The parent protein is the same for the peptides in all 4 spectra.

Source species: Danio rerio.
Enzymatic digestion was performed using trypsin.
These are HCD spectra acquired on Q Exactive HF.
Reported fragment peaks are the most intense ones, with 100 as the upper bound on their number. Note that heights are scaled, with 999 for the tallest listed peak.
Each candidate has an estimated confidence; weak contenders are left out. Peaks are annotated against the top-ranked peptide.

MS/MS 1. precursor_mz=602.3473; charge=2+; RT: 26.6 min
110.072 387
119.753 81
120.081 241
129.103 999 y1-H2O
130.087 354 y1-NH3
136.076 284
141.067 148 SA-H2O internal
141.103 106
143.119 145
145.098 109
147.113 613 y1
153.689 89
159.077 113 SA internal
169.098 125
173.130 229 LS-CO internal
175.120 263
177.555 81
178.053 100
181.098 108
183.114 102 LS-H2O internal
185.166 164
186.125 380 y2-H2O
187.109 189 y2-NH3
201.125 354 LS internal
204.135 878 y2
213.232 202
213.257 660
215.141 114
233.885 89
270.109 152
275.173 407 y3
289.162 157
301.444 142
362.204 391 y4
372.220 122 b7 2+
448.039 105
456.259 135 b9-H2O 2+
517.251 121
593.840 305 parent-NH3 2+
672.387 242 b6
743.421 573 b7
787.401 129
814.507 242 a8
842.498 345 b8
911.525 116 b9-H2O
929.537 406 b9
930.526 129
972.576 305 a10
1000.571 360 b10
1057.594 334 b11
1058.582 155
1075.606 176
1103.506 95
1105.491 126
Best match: RLMLSAAVSAGK
P(correct): 99%

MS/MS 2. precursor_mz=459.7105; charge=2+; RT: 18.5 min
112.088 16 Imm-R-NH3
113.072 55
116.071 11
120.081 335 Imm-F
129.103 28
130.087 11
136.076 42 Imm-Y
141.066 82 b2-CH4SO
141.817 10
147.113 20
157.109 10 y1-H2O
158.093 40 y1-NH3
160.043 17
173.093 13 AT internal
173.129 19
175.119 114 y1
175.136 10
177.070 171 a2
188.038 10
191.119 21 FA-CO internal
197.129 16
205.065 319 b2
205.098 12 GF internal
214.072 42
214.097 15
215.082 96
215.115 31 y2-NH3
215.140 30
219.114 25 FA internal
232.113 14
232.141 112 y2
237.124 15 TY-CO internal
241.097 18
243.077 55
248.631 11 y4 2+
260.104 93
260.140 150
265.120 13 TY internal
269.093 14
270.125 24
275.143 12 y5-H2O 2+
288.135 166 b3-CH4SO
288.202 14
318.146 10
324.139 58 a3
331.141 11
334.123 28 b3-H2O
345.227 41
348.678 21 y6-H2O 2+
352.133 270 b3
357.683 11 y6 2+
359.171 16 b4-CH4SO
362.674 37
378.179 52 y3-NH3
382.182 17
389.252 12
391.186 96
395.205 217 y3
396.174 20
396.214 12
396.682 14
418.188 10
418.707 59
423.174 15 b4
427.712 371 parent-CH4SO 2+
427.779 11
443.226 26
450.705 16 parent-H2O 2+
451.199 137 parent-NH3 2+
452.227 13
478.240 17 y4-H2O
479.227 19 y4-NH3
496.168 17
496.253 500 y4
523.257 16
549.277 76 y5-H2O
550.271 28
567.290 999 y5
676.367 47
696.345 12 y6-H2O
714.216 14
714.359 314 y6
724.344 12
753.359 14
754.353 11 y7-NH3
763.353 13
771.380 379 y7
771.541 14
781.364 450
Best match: M[+15.9949]GFATYGR
P(correct): 99%

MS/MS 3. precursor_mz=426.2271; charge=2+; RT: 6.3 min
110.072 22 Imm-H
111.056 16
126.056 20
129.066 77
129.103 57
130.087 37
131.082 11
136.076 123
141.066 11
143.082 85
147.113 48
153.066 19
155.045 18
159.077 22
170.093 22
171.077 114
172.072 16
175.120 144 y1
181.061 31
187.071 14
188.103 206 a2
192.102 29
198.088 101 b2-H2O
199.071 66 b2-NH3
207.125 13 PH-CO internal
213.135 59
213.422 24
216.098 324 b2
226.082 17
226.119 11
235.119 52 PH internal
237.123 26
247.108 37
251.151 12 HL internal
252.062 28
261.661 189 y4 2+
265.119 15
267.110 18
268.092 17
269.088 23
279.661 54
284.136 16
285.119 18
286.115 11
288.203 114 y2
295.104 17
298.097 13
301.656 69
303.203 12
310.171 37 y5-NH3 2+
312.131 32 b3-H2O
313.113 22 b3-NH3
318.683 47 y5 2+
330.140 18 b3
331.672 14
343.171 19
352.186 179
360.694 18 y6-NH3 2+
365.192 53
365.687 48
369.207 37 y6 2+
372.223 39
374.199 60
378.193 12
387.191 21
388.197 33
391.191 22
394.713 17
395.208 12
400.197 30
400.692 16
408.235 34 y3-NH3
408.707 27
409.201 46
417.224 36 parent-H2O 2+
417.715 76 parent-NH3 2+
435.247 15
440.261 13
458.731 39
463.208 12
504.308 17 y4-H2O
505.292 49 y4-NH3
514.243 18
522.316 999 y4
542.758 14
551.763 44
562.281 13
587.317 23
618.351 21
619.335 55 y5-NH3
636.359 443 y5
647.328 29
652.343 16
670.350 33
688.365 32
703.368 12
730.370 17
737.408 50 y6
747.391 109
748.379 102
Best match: NTNPHLR
P(correct): 98%

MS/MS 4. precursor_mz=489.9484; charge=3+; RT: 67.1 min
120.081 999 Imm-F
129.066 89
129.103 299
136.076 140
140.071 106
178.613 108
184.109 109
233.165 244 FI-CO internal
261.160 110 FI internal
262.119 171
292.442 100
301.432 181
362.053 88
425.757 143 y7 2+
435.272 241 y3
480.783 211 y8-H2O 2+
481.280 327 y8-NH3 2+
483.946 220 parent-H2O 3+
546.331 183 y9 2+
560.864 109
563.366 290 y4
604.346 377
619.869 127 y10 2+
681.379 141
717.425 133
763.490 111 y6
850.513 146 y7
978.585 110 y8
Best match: QTFIQSSIKFLR
P(correct): 99%

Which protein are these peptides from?
chitinase (chia.2, Q6P006).

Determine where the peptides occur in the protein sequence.
NTNPHLR (85-91), QTFIQSSIKFLR (117-128), RLMLSAAVSAGK (177-188), MGFATYGR (262-269).

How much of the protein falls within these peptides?
Coverage = 39/470 residues = 8%.